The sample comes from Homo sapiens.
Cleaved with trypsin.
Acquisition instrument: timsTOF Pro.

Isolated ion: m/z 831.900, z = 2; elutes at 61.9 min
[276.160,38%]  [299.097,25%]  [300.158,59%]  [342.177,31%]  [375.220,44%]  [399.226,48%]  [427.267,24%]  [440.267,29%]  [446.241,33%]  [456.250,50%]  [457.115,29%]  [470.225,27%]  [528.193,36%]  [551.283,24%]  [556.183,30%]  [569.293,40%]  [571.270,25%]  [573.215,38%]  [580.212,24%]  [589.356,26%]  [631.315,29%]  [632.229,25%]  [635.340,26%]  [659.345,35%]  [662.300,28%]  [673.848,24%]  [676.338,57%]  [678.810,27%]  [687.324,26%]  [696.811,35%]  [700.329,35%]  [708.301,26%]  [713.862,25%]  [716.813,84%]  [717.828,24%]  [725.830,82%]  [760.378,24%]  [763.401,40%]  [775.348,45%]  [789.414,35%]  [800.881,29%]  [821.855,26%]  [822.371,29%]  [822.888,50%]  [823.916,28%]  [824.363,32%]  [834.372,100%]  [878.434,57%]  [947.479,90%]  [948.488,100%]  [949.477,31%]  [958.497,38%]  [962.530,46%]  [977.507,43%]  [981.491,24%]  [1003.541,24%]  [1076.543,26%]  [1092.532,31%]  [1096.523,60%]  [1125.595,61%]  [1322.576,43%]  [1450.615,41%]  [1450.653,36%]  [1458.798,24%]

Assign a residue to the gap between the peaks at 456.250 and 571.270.
The interval measures 115.020 and matches aspartate (D), residue mass 115.027.

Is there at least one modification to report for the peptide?
Yep: propionamide on C9.

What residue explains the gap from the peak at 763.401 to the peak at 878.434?
The distance between the peaks is 115.033, which fits the residue mass of aspartate (D), 115.027.

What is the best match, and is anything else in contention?
IVQDDDVDC[Propionamide]TLVEK
Chance of being right: 99%

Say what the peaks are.
276.160 = y2, 375.220 = y3, 456.250 = b4, 571.270 = b5, 589.356 = y5, 716.813 = y12-H2O 2+, 725.830 = y12 2+, 763.401 = y6, 775.348 = y13 2+, 822.888 = parent-H2O 2+, 878.434 = y7, 977.507 = y8, 1092.532 = y9, 1322.576 = y11, 1450.653 = y12

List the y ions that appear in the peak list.
y2, y3, y5, y6, y7, y8, y9, y11, y12 and y13.

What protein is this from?
Protein kinase C gamma type (PRKCG, P05129), residues 387 to 400.

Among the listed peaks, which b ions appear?
b4 and b5.

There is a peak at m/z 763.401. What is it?
Identity of m/z 763.401: y6 - the last 6 residues (CTLVEK), charge 1+.